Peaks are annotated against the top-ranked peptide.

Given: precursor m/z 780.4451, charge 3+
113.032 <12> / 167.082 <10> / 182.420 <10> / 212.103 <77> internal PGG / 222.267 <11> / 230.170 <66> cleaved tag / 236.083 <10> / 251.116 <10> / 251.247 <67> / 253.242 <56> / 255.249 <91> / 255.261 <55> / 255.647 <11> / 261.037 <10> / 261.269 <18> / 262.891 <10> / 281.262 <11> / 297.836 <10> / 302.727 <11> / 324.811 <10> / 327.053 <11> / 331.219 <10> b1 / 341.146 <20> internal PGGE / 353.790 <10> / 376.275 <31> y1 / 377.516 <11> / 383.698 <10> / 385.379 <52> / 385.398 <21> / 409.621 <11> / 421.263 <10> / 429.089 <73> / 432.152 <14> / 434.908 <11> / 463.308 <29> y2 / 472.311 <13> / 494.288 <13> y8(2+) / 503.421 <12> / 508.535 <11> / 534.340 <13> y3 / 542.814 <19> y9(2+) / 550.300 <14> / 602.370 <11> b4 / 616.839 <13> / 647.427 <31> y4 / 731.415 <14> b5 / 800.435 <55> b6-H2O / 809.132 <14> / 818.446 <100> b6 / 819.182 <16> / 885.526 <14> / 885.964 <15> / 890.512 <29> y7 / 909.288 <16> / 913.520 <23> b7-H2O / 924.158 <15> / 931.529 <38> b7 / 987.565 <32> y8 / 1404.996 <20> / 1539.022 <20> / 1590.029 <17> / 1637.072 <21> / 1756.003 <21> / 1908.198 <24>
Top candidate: (tmt)-TLASESIPNLPPGGELASK(tmt) 99%
Mods: a TMT 6/10/11-plex tag on the N-terminus and a TMT 6/10/11-plex tag on K19 | Molecular formula: C98[13C]8H177N23[15N]2O33 | Calculated mass: 2338.3150 Da | Matched intensity: 40% | Bonds covered: 12 of 18 | Measured neutral mass: 2338.313 Da | Residues the ladder does not order: L2-S4, P8-L10, G13-E15

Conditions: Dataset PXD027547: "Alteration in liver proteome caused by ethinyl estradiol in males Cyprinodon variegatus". This sample is of Cyprinodon variegatus origin. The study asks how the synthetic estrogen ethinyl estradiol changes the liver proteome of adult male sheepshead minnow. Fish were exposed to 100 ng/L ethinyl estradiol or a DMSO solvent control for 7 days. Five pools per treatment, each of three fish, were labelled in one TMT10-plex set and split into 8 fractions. The sample: run type: fraction series; material: liver; sex: male; TMT mix: 5 ethinyl estradiol 100 ng/L pools and 5 solvent control (DMSO) pools; time: 7 days exposure. Cleaved with trypsin. Which instrument? LTQ Orbitrap Elite.